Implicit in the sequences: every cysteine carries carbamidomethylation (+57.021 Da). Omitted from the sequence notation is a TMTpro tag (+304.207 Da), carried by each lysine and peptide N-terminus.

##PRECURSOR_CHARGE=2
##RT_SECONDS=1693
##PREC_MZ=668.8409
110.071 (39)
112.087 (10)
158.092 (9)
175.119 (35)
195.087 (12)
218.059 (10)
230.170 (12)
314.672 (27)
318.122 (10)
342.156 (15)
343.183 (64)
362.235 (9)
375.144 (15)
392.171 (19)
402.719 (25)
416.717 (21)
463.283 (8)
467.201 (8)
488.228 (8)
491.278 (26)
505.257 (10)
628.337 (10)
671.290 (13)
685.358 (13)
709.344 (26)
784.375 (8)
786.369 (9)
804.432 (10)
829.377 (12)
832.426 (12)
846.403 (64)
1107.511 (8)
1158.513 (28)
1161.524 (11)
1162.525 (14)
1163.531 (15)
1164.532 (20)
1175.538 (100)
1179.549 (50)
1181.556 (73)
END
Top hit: GEHGFIGCR
How sure: 99%
Mods: only the fixed ones
Chemical formula: C51[13C]7H90N16[15N]2O16S
Monoisotopic mass: 1335.6678 Da
Mass error: -0.4 ppm
Matched intensity: 53%
Bonds covered: 7 of 8
Species: Homo sapiens
Neutral mass: 1335.667 Da
Order taken from the database: G7-C8
What each peak is: {"110.071": "H immonium", "112.087": "R-NH3 immonium", "158.092": "y1-NH3", "175.119": "y1", "195.087": "internal-HG", "218.059": "internal-GC", "318.122": "y2-NH3", "342.156": "internal-HGF", "343.183": "b4 2+", "362.235": "b1", "375.144": "y3-NH3", "392.171": "y3", "416.717": "b5 2+", "463.283": "a2", "488.228": "y8 2+", "491.278": "b2", "505.257": "y4", "628.337": "b3", "685.358": "b4", "709.344": "y6", "804.432": "a5", "829.377": "y7-NH3", "832.426": "b5", "846.403": "y7"}

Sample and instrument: The sample was taken from Homo sapiens. Recorded for this sample: strain: PC3; fraction: 7. The protease here was trypsin. The instrument in this experiment was Q Exactive; ions were fragmented by HCD.